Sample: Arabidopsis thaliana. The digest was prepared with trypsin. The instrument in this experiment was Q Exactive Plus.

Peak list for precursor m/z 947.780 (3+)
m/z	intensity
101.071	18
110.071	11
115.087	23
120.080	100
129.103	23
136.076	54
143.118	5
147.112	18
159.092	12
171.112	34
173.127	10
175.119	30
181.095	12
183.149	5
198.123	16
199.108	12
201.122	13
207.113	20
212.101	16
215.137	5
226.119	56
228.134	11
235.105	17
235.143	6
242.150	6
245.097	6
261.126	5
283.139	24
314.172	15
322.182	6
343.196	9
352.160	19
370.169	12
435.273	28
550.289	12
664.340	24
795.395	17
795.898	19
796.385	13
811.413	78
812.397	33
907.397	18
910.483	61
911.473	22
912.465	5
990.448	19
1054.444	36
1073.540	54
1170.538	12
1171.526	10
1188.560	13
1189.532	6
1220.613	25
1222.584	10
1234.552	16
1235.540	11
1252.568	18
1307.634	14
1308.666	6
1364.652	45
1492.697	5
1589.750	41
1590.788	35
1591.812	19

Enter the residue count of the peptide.
Peptide length = 23 residues.

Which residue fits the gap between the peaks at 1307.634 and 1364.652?
Spacing 57.018 -> glycine (G), residue mass 57.021.

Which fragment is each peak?
- y1+ +R, 175.119
- y2+ +F, 322.182
- y3+ +I, 435.273
- y4+ +D, 550.289
- y5+ +N, 664.340
- y6+ +F, 811.413
- y7+ +V, 910.483
- y8+ +Y, 1073.540
- y9+ +F, 1220.613
- y10+ +S, 1307.634
- y11+ +G, 1364.652
- y12+ +Q, 1492.697
- y13+ +P, 1589.750
- y13++, 795.395
- b2+ +FS, 235.105
- b7+, 907.397
- b8+ +M(+15.99), 1054.444
- b10+ +PT, 1252.568
- b8-CH4SO+, 990.448
- b10-H2O+, 1234.552
- b10-NH3+, 1235.540
- a2+, 207.113
- internal-PT-CO, 171.112
- internal-PT-H2O, 181.095
- internal-PQ-CO, 198.123
- internal-PT, 199.108
- internal-PQ, 226.119
- internal-M(+15.99)P, 245.097
- internal-LM(+15.99), 261.126
- internal-PQG, 283.139
- internal-PQGS, 370.169
- imm(Q), 101.071
- imm(H), 110.071
- imm(F), 120.080
- imm(Y), 136.076
- y13++ isotope, 795.898

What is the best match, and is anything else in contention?
1) FSQM(+15.99)FHLM(+15.99)PTPQGSFYVFNDIFR	secure

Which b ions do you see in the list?
b2, b7, b8 and b10.

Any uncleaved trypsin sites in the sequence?
Zero.

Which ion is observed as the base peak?
Ion: imm(F). m/z: 120.080. Corresponds to the immonium ion of phenylalanine.